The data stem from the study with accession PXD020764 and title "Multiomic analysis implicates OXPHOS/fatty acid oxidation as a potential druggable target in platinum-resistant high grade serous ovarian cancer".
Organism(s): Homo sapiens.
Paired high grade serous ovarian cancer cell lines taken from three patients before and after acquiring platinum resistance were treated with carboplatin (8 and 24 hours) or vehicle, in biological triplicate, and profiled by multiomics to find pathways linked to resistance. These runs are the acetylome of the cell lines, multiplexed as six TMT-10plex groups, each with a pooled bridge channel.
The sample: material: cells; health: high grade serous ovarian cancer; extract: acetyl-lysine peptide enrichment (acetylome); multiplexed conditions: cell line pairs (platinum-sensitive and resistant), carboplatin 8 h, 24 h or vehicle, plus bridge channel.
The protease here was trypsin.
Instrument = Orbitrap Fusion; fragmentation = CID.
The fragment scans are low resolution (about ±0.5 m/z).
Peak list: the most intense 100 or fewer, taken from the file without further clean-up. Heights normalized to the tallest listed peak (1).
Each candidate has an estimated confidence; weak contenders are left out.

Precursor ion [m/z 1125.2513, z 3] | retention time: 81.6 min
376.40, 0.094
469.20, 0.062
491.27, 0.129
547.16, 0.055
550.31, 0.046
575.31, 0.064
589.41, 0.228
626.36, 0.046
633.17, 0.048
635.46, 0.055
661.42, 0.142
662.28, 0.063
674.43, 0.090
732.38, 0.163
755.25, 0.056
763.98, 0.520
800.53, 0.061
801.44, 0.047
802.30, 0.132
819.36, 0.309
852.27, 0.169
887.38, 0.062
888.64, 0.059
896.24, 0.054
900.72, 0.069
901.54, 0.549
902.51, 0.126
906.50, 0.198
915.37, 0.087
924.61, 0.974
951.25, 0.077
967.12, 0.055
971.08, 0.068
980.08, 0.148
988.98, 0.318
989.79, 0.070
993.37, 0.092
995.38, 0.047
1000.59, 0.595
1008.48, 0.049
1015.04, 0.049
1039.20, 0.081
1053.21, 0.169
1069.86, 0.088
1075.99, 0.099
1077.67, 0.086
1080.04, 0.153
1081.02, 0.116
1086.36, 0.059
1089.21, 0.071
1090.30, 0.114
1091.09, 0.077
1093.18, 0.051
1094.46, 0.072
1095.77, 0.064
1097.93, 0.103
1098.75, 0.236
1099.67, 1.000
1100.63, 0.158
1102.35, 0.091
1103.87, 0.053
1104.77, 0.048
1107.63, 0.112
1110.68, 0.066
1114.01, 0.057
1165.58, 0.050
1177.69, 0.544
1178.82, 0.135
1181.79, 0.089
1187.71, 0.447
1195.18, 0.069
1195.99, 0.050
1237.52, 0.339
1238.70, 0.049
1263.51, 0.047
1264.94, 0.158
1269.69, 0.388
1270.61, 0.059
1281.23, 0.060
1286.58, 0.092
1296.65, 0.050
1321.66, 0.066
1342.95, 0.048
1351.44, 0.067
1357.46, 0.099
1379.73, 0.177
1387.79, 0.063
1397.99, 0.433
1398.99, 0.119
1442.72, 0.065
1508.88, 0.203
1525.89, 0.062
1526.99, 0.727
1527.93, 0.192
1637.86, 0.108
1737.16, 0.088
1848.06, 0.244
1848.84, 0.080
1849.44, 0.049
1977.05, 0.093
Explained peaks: 376.40 y1, 491.27 y2, 575.31 b5, 589.41 y10++, 633.17 y11++, 635.46 b12++, 661.42 y4, 662.28 y4 isotope, 674.43 b6, 732.38 y5, 763.98 b14++, 819.36 y6, 888.64 y7-H2O, 901.54 b9, 902.51 b9 isotope, 906.50 y7, 924.61 y16++, 980.08 y17-H2O++, 988.98 y17++, 993.37 y8, 1000.59 b10, 1053.21 y18++, 1090.30 b20-H2O++, 1099.67 b11, 1100.63 b11 isotope, 1177.69 y10, 1178.82 y10 isotope, 1187.71 y20++, 1237.52 y21++, 1264.94 y11, 1269.69 b12, 1270.61 b12 isotope, 1286.58 y22++, 1321.66 b25++, 1357.46 b26++, 1379.73 y12, 1397.99 b13, 1398.99 b13 isotope, 1508.88 y13 or b14-H2O, 1526.99 b14, 1527.93 b14 isotope, 1637.86 y14, 1737.16 b16, 1848.06 y16 or b17-H2O, 1977.05 y17
Proposed peptide: [+229.1629]-SGGGSVGAVVVK[+42.0106]QEPLEEDSPSSSSAGLDK[+229.1629], 99%
Mods: a TMT 6/10/11-plex tag on the N-terminus, acetylation on K12 and a TMT 6/10/11-plex tag on K30
Chemical formula: C137[13C]8H239N35[15N]2O54
Matched intensity: 73%
Bond coverage: 20 of 29
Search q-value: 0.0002
Species: Homo sapiens
Observed mass: 3372.732 Da